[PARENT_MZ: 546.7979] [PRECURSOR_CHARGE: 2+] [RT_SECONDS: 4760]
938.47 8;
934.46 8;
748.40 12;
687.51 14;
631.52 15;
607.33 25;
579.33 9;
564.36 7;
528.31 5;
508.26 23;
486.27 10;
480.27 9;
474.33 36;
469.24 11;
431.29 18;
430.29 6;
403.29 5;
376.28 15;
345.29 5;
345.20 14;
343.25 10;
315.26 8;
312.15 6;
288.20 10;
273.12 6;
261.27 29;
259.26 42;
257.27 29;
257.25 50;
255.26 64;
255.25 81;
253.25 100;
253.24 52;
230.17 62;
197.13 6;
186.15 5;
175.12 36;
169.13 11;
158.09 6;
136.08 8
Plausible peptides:
- [TMT6plex]-DYVPVDR: 95%
Modifications: a TMT 6/10/11-plex tag on the N-terminus | Chemical formula: C46[13C]4H78N11[15N]O15 | Explained intensity: 26% | Bond coverage: 4 of 6 | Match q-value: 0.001 | Precursor neutral mass: 1091.581 Da | Order not shown by the fragments: P4-D6
Marked peaks:
  175.12 y1
  486.27 y4
  748.40 y6
  345.20 b1
  508.26 b2
  607.33 b3
  158.09 y1-NH3
  273.12 y2-NH3
  469.24 y4-NH3
  480.27 a2
  579.33 a3
  136.08 immonium Y
  230.17 cleaved tag

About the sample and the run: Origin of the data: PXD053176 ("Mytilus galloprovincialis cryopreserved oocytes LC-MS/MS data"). The biological material was derived from Mytilus galloprovincialis. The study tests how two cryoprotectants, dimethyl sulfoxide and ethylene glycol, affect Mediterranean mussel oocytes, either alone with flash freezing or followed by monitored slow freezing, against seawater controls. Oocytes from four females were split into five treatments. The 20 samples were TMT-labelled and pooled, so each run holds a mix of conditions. The sample: material: oocytes; multiplexed conditions: seawater control, DMSO 1.5 M, ethylene glycol 1.5 M, each cryoprotectant with flash freezing or monitored slow freezing; fraction: 1. The protease used was trypsin. Instrument: LTQ Orbitrap Elite.